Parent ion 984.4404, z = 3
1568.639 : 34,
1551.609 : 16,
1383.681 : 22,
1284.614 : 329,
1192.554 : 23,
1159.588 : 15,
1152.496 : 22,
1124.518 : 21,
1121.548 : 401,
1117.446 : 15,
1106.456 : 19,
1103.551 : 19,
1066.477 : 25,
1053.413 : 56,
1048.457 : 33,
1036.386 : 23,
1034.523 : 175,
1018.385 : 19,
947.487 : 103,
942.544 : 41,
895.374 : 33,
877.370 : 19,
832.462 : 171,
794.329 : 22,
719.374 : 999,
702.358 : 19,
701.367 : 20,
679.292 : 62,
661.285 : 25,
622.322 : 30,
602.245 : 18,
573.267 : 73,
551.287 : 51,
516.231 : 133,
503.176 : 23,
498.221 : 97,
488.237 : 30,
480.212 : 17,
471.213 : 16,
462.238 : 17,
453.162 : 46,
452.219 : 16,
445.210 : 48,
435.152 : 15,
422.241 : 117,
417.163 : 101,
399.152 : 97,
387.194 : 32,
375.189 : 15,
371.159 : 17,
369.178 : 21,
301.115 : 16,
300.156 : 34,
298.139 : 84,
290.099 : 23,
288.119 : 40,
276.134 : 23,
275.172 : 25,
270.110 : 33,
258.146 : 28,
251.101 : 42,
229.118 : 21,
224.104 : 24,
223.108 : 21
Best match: ESAEVYDTK[+43.0058]GNESDVYSSDIPAEFQK
Estimated probability: 90%
Precursor error: +0.1 ppm
Matched intensity: 89%
Cleavages seen: 18 of 25
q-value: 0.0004
Residues the ladder does not order: E1-A3, G10-D14, Q25-K26
Peak annotations: 275.172 = y2, 422.241 = y3, 551.287 = y4, 622.322 = y5, 719.374 = y6, 832.462 = y7, 947.487 = y8, 1034.523 = y9, 1121.548 = y10, 1284.614 = y11, 1383.681 = y12, 288.119 = b3, 417.163 = b4, 516.231 = b5, 679.292 = b6, 794.329 = b7, 895.374 = b8, 1066.477 = b9, 1568.639 = b14, 258.146 = y2-NH3, 701.367 = y6-H2O, 1103.551 = y10-H2O, 270.110 = b3-H2O, 399.152 = b4-H2O, 498.221 = b5-H2O, 661.285 = b6-H2O, 877.370 = b8-H2O, 1048.457 = b9-H2O, 1106.456 = b10-NH3, 1551.609 = b14-NH3, 488.237 = a5, 223.108 = int YS-CO, 229.118 = int EV, 251.101 = int YS, 276.134 = int FQ, 290.099 = int SSD, 298.139 = int PAE, 300.156 = int AEV, 301.115 = int GNE, 445.210 = int PAEF, 453.162 = int YSSD, 573.267 = int PAEFQ

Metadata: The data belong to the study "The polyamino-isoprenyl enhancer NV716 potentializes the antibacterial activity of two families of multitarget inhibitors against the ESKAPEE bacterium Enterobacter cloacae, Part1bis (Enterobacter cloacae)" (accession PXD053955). Organism: Enterobacter cloacae. Cells treated overnight with probe plus NV716 were bead-lysed, clicked to desthiobiotin-PEG3-azide and enriched on streptavidin. Proteins ran briefly into a NuPAGE gel and were trypsin digested. LC-MS/MS ran on a Q Exactive Plus with HCD, label-free quantification. Experimental condition: strain: ATCC 23355; material: cell lysate; extract: streptavidin enrichment of click-labelled proteins. The proteins underwent trypsin digestion. For these measurements the instrument was Q Exactive Plus. The software merged each recognised isotope cluster into one peak at charge 1.